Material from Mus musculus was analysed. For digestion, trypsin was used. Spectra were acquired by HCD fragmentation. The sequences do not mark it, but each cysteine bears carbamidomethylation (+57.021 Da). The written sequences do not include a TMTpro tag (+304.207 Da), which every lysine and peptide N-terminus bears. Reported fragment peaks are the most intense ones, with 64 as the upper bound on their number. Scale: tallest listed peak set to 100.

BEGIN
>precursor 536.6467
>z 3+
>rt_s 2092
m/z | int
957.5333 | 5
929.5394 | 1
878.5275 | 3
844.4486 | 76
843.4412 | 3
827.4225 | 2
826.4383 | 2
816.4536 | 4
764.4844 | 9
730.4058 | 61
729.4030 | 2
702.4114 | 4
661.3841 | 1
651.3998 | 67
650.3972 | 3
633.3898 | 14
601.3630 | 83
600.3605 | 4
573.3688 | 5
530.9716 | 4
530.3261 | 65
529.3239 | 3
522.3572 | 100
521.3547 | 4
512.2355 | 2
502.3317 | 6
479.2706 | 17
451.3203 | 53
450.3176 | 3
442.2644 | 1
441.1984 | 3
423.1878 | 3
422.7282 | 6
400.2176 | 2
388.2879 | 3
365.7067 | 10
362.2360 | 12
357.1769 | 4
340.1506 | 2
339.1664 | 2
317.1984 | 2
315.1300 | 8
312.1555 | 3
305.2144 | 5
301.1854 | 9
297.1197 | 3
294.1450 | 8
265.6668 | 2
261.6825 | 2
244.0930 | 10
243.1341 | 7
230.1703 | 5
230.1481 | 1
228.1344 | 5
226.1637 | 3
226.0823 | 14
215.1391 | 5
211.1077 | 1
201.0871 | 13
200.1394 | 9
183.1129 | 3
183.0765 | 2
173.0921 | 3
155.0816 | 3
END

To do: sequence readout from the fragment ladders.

Given a precursor m/z of 536.6467 and a charge of 3+, the neutral mass equals 1606.918 Da.

y series, read from the C-terminus, beginning at water plus a proton (19.018):
y1 451.3203: +432.3025 = K(+304.21)
y2 522.3572: +71.0369 = A
y3 651.3998: +129.0426 = E
y4 764.4844: +113.0846 = L/I
y5 878.5275: +114.0431 = N
Gap between the last y ion and the whole peptide (MH+): 729.40 = an unassigned stretch

The b ladder begins at 1.007 (a proton) and is read from the N-terminus:
b1 362.2360: +361.2287 = G with the terminal +304.21
b3 530.3261: +168.0901 = a gap, perhaps A + P
b4 601.3630: +71.0369 = A
b5 730.4058: +129.0428 = E
b6 844.4486: +114.0428 = N
b7 957.5333: +113.0847 = L/I
From the last b ion to the whole peptide (MH+ - H2O): 632.38 = an unassigned stretch

The steps fix G<168.0901>AENLEAK, where a mass stands for residues that they leave open. Each L may be isoleucine.

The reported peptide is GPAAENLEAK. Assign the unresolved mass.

168.0901 Da is PA, whose residues add up to 168.090.
Peptide mass: 1606.918 Da (calculated).

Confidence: 99%
Explained peaks:
451.32 y1
226.16 y1^2
522.36 y2
261.68 y2^2
651.40 y3
764.48 y4
878.53 y5
362.24 b1
530.33 b3
601.36 b4
730.41 b5
844.45 b6
957.53 b7
633.39 y3-H2O
317.20 y3-H2O^2
826.44 b6-H2O
827.42 b6-NH3
502.33 a3
573.37 a4
702.41 a5
816.45 a6
929.54 a7
530.97 p-NH3^3
173.09 int. AE-CO
183.08 int. AE-H2O
200.14 int. NL-CO
201.09 int. AE
215.14 int. LE-CO
226.08 int. EN-H2O
228.13 int. NL
243.13 int. LE
244.09 int. EN
297.12 int. AEN-H2O
315.13 int. AEN
339.17 int. ENL-H2O
357.18 int. ENL
305.21 cleaved tag